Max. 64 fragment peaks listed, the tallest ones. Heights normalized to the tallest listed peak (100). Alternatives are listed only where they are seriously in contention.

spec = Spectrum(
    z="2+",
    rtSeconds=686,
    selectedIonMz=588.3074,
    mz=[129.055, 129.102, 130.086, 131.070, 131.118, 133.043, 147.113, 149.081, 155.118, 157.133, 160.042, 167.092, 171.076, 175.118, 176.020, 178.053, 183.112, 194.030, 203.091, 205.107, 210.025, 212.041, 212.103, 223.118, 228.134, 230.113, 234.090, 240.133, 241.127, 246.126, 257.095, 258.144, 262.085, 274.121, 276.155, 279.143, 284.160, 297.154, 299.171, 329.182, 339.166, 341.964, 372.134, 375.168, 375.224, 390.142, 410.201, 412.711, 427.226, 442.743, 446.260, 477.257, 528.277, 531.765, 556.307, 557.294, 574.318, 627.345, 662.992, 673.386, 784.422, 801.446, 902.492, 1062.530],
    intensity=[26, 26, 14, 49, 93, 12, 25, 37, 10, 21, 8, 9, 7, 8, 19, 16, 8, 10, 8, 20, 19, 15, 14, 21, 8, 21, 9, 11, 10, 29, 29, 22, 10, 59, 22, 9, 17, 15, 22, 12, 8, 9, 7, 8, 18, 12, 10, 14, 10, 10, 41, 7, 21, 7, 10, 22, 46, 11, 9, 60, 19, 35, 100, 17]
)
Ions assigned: y1-H2O (129.102), y1-NH3 (130.086), Imm-C(cam) (133.043), y1 (147.113), TQ-H2O internal (212.103), QV internal (228.134), TQ internal (230.113), C(+57.02)T-CO internal (234.090), a2 (246.126), y2-H2O (258.144), C(+57.02)T internal (262.085), b2 (274.121), y2 (276.155), VQA internal (299.171), TQV internal (329.182), C(+57.02)TQ-H2O internal (372.134), b3 (375.168), y3 (375.224), C(+57.02)TQ internal (390.142), QVQA internal (427.226), y8-H2O²⁺ (442.743), y4 (446.260), y9²⁺ (531.765), y5-H2O (556.307), y5-NH3 (557.294), y5 (574.318), y6 (673.386), y7-NH3 (784.422), y7 (801.446), y8 (902.492), y9 (1062.530)
Sequence: LC(+57.02)TQVQAVEK (very high, 99%)
Modified residues: carbamidomethylation on C2; Chemical formula: C49H86N14O17S; Share of listed intensity explained: 55%; Cleavages seen: 9 of 9; Protein match: RIKEN cDNA 4930407I10 gene (4930407I10Rik, D3Z5T8); Observed mass: 1174.600 Da

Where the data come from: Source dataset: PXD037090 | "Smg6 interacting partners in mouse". Derived from Mus musculus. Sample conditions: material: testis lysate; treatment: immunoprecipitation with anti-SMG7. Digestion: trypsin. MS/MS on LTQ Orbitrap Elite, fragmentation by HCD.